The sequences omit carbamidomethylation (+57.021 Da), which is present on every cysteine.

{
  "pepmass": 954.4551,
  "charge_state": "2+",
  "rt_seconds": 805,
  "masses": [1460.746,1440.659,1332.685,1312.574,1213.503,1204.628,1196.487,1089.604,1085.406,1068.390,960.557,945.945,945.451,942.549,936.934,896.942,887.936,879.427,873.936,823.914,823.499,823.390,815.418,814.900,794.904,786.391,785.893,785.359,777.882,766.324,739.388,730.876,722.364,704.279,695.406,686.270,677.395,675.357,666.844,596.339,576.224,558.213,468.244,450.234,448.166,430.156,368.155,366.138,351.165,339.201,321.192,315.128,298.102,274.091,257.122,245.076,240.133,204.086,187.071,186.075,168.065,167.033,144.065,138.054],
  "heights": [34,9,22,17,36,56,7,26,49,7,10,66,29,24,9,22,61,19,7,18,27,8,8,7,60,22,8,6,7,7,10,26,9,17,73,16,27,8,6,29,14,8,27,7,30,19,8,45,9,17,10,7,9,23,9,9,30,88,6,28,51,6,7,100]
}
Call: [-17.0265]-QKVEKVKHEDQQQGED
Certainty: firm
Modified residues: cyclisation to pyroglutamate on the N-terminus | Elemental formula: C79H126N24O31 | Theoretical neutral mass: 1906.9021 Da | Mass error: -3.4 ppm | Explained intensity: 68% | Protein match: Beta-casein (CSN2, P05814) | Measured neutral mass: 1906.896 Da | Stretches of unproven order: Q1-K2, G14-E15
Explained peaks: 448.166 is y4, 576.224 is y5, 704.279 is y6, 1085.406 is y9, 1213.503 is y10, 1312.574 is y11, 1440.659 is y12, 785.359 is y13 2+, 240.133 is b2, 339.201 is b3, 468.244 is b4, 596.339 is b5, 695.406 is b6, 823.499 is b7, 960.557 is b8, 1089.604 is b9, 1204.628 is b10, 1332.685 is b11, 666.844 is b11 2+, 1460.746 is b12, 730.876 is b12 2+, 794.904 is b13 2+, 887.936 is b15 2+, 245.076 is y2-H2O, 430.156 is y4-H2O, 558.213 is y5-H2O, 686.270 is y6-H2O, 1068.390 is y9-NH3, 1196.487 is y10-NH3, 321.192 is b3-H2O, 450.234 is b4-H2O, 677.395 is b6-H2O, 942.549 is b8-H2O, 722.364 is b12-NH3 2+, 785.893 is b13-H2O 2+, 786.391 is b13-NH3 2+, 814.900 is b14-NH3 2+, 879.427 is b15-NH3 2+, 945.451 is precursor-H2O 2+, 945.945 is precursor-NH3 2+, 187.071 is internal GE, 257.122 is internal QQ, 315.128 is internal QGE

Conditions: Organism: Homo sapiens. Experimental condition: material: breast milk. Frag. method: HCD.